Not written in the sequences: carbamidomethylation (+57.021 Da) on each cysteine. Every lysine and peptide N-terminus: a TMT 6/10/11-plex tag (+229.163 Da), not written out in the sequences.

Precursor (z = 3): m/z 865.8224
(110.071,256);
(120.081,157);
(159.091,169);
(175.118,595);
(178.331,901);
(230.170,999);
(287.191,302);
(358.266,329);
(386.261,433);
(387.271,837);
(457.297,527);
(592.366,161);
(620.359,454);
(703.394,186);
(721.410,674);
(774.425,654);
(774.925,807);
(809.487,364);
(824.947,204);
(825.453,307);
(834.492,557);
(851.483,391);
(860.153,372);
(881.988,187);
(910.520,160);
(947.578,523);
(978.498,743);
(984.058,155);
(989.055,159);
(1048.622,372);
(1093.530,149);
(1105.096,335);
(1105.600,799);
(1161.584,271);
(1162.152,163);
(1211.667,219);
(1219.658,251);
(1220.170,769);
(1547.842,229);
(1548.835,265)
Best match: GVAYTLLTPKDSNFAGDLVR (prob. 0.99)
PTMs: only the fixed ones; Chemical formula: C112[13C]8H193N27[15N]2O34; Calculated mass: 2594.4474 Da; Explained intensity: 75%; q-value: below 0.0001; From protein: ATP-dependent RNA helicase DDX42 (DDX42, Q86XP3); Position in protein: 596-615; Species: Homo sapiens; Neutral mass: 2594.445 Da; Order not shown by the fragments: P9-K10, S12-D17, L18-V19
Annotated peaks: imm(F) (120.081), y1 (175.118), tag ion (230.170), b1 (287.191), a2 (358.266), b2 (386.261), y3 (387.271), b3 (457.297), a4 (592.366), b4 (620.359), b5-H2O (703.394), b5 (721.410), y12(2+) (774.425), y12(2+)+i (774.925), b11(2+) (809.487), y13(2+) (824.947), y13(2+)+i (825.453), b6 (834.492), parent-NH3(3+) (860.153), b7 (947.578), y9 (978.498), b8 (1048.622), y10 (1093.530), b17(2+) (1105.096), y18(2+) (1105.600), y12 (1547.842), y12+i (1548.835)

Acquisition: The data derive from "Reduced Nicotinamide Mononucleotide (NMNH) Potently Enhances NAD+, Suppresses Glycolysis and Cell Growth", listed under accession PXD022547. The sample was prepared from Homo sapiens. Conditions of this sample: material: cultured cells. Proteins were cut into peptides with trypsin. Mass spectrometer: Orbitrap Fusion Lumos. Fragmentation method: HCD.